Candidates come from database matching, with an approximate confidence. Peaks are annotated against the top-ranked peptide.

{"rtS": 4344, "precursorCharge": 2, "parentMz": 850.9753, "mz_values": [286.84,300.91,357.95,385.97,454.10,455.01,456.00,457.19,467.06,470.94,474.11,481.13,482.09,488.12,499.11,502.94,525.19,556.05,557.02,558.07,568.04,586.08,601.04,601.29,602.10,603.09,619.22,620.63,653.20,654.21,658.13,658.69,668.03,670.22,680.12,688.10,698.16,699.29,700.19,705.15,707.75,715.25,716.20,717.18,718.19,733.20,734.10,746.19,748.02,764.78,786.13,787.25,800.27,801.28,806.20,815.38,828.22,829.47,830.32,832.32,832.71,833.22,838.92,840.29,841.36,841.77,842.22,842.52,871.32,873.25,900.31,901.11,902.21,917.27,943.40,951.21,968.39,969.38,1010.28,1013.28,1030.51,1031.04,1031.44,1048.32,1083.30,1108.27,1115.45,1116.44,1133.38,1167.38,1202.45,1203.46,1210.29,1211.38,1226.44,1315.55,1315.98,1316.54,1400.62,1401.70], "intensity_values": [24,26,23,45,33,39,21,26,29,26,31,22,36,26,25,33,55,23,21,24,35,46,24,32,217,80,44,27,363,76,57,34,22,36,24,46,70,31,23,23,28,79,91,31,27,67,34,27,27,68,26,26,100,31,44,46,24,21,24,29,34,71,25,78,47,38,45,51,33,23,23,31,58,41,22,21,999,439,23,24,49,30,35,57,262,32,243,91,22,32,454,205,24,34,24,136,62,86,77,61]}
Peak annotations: 968.39 y9; 1202.45 y11; 969.38 y9 isotope; 653.20 y6; 1115.45 y10; 602.10 y11++; 1203.46 y11 isotope; 1315.55 y12; 800.27 y7; 716.20 b7-NH3; 1116.44 y10 isotope; 715.25 b7-H2O; 1400.62 b13; 654.21 y6 isotope; 733.20 b7; 1401.70 b13 isotope; 1048.32 b10; 586.08 b6; 385.97 b4; 482.09 b5-NH3; 568.04 b6-H2O; 734.10 b7 isotope; 871.32 y8; 717.18 b7-NH3 isotope; 801.28 y7 isotope; 457.19 y4; 499.11 b5; 830.32 b8; 1226.44 b12-H2O; 705.15 a7; 481.13 b5-H2O
Peptide: ATNVLSFPAFPVRPGK (confidence 99%)
Formula: C80H125N21O20
Monoisotopic mass: 1699.9410 Da
Bonds covered: 9 of 15
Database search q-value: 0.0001

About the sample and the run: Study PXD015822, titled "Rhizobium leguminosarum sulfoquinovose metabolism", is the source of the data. Derived from Rhizobium cf. leguminosarum. Recorded for this sample: material: whole cell lysate; treatment: sulfoquinovose. Digestion protease: trypsin. Acquisition details: instrument LTQ Orbitrap Elite, fragmentation CID. MS2 resolution: low (0.5 m/z tolerance).